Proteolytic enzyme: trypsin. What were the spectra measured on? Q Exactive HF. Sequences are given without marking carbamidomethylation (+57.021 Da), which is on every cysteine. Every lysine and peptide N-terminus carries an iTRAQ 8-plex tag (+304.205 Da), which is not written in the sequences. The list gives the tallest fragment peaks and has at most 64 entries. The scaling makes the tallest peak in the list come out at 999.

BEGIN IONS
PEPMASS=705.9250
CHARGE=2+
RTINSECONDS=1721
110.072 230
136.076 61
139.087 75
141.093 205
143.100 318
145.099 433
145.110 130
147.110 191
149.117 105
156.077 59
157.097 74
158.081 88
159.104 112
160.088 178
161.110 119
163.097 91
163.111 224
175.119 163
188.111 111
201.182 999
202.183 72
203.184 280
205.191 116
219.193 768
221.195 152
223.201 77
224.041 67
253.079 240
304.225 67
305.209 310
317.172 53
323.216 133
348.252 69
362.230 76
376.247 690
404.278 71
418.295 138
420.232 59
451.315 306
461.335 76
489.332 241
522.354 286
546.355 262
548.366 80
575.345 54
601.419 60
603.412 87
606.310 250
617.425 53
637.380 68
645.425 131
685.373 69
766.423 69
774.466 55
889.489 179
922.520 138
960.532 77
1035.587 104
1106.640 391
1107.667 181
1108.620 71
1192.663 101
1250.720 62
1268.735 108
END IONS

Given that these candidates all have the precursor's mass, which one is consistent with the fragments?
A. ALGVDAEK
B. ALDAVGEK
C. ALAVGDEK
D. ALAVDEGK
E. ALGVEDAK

E (ALGVEDAK). The number of matched b and y ions is 9 for A, 8 for B, 6 for C, 8 for D and 13 for E.

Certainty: firm, 99%
Marked peaks: 348.25 -> a1, 376.25 -> b1, 451.32 -> y1, 461.34 -> a2, 489.33 -> b2, 522.35 -> y2, 546.36 -> b3, 617.43 -> a4, 637.38 -> y3, 645.43 -> b4, 766.42 -> y4, 774.47 -> b5, 889.49 -> b6, 922.52 -> y6, 960.53 -> b7, 1035.59 -> y7